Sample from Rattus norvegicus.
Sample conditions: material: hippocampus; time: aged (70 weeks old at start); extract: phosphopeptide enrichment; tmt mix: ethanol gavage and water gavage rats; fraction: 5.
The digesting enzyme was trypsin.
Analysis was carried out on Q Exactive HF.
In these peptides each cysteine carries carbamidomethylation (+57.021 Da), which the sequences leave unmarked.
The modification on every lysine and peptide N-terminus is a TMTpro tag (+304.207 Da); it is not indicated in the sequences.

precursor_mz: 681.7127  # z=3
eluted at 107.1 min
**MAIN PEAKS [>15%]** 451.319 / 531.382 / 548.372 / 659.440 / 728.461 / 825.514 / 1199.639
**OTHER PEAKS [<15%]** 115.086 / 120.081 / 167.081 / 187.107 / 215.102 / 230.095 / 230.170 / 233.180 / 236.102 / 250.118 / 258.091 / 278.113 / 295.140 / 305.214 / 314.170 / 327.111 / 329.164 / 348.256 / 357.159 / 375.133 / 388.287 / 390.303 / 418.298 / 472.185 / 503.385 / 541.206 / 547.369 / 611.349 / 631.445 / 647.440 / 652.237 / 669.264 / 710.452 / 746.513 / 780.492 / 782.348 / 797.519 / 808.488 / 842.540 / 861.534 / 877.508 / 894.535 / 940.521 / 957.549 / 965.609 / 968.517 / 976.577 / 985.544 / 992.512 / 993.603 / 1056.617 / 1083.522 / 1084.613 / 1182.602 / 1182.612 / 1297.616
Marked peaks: y_2 at 548.372; b_4-H3PO4 at 728.461; b_8-H3PO4 at 1199.639; b_5-H3PO4 at 825.514; b_2 at 531.382; b_3 at 659.440; y_1 at 451.319; b_1 at 418.298; b_6-H3PO4 at 985.544; internal PCVD at 472.185; y_3 at 647.440; y_5 at 861.534; whole tag at 305.214; b_7-H3PO4 at 1084.613; internal PC at 258.091; internal VD-CO at 187.107; internal PC-CO at 230.095; internal VD at 215.102; a_1 at 390.303; b_6 at 1083.522; y_4 at 746.513; b_8 at 1297.616; internal CVD at 375.133; internal VDV at 314.170; internal PCV at 357.159; a_2 at 503.385; a_3 at 631.445
Putative IDs:
1. LLQS[+79.9663]PCVDVVPK: very high
Mods: phosphorylation on S4 | Molecular formula: C76[13C]14H154N17[15N]4O27PS | Calculated mass: 2042.1132 Da | Intensity explained: 72% | Bonds covered: 9 of 11 | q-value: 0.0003 | Protein: Sodium-coupled neutral amino acid transporter 7 (Slc38a7, Q6JWR2) | Organism: Rattus norvegicus | Measured neutral mass: 2042.116 Da | Order taken from the database: S4-C6